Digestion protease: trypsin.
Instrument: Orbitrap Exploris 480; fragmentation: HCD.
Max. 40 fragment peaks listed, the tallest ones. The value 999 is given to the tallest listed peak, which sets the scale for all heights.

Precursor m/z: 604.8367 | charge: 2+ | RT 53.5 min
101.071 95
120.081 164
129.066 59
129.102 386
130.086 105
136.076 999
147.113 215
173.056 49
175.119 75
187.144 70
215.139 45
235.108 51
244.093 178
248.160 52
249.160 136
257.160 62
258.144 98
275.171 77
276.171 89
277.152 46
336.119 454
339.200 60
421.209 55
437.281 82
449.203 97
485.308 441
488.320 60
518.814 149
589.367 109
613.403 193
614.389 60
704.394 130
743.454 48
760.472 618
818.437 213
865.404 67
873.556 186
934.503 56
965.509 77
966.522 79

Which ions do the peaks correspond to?
147.113 (y(1) +K), 275.171 (y(2) +Q), 485.308 (y(4) +PI), 613.403 (y(5) +K), 760.472 (y(6) +F), 873.556 (y(7) +I), 437.281 (y(7)(2+)), 518.814 (y(8)(2+) +Y), 173.056 (b(2) +GD), 336.119 (b(3) +Y), 449.203 (b(4) +I), 934.503 (b(8)), 129.102 (y(1)-18), 130.086 (y(1)-17), 257.160 (y(2)-18), 258.144 (y(2)-17), 421.209 (a(4)), 276.171 (internal FK), 101.071 (Imm-Q), 120.081 (Imm-F), 136.076 (Imm-Y)

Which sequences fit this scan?
GDYIFKPIQK
Match confidence: confident
Not ruled out: none in contention

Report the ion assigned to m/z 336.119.
That peak, m/z 336.119, is b(3): the first 3 residues (GDY), charge 1+.

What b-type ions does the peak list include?
b2, b3, b4 and b8.

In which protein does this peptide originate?
ROK family protein (DWX27_13795, A0A3E4KXF6, Bacteroides intestinalis), residues 275 to 284; the same sequence is also encoded elsewhere (other genes: 2).

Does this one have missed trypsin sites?
No missed cleavages.